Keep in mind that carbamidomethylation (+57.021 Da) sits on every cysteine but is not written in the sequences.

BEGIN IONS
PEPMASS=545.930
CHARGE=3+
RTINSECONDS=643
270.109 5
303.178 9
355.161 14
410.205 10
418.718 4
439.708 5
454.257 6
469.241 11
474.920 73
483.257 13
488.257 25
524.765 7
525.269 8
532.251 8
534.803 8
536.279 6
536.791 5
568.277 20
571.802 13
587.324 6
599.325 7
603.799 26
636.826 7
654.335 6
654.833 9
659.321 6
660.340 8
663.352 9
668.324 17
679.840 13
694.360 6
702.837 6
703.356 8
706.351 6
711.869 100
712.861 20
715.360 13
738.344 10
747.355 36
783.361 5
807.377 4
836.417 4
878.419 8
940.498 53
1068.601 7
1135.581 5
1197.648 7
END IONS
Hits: {"AAASEASGLAM(ox)KGDNAR": "very strong"}
Monoisotopic mass: 1634.7682 Da
Intensity explained: 30%
Backbone bonds with an ion: 9 of 16
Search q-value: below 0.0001
Protein's organism: Myxococcus xanthus
Residues whose order the peaks leave open: A3-S4, G8-L9, G13-R17
Fragment matches: y5 = 532.251; y6 +K = 660.340; y7 +M(ox) = 807.377; y8 +A = 878.419; y8++ = 439.708; y10++ +GL = 524.765; y11++ +S = 568.277; y12++ +A = 603.799; y13++ +E = 668.324; y15++ +AS = 747.355; y11-CH4SO++ = 536.279; y12-CH4SO++ = 571.802; y13-H2O++ = 659.321; y14-H2O++ = 702.837; y15-CH4SO++ = 715.360; y15-H2O++ = 738.344; y10++ 13C = 525.269
Probable co-eluting peptide: NVPQEKPAANVNAGAR, 3+, precursor 545.96. Ions: y3 = 303.178; y5 = 488.257; y6 = 587.324; y10 = 940.498

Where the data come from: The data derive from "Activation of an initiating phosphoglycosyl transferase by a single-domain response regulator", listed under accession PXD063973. Organism(s): Myxococcus xanthus DK 1622. Recorded for this sample: strain: DK1622 background; material: cells. The digestion used trypsin. MS/MS on Orbitrap Exploris 480, fragmentation by HCD.